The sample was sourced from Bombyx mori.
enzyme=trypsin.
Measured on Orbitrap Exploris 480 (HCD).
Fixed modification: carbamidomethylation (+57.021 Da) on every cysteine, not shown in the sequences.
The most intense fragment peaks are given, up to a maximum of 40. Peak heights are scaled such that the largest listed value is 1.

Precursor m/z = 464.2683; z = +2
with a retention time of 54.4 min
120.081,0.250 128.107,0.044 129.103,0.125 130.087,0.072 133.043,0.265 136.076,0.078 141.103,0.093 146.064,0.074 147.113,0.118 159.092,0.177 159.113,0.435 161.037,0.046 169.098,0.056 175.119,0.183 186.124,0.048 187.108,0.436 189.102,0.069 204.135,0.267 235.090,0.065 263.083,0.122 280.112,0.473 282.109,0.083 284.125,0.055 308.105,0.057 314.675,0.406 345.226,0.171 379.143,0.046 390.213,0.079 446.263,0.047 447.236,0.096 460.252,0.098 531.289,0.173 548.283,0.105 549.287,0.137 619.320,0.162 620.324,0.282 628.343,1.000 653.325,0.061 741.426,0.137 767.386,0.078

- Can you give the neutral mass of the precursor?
  From (m/z − 1.00728) × 2 we get 926.522 Da.

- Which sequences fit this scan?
  SVIPADVAR (99%)

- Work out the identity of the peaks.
  159.113: a(2)
169.098: b(2)-18
175.119: y(1)
187.108: b(2)
284.125: int(PAD)
314.675: y(6)^2
345.226: y(3)
460.252: y(4)
531.289: y(5)
628.343: y(6)
741.426: y(7)
Likely interfering peptide: CFATGWGK, charge 2, m/z 463.72; its peaks: y(1) 147.113, y(2) 204.135, b(2) 308.105, b(3) 379.143, y(3) 390.213, y(4) 447.236, y(5) 548.283, y(6) 619.320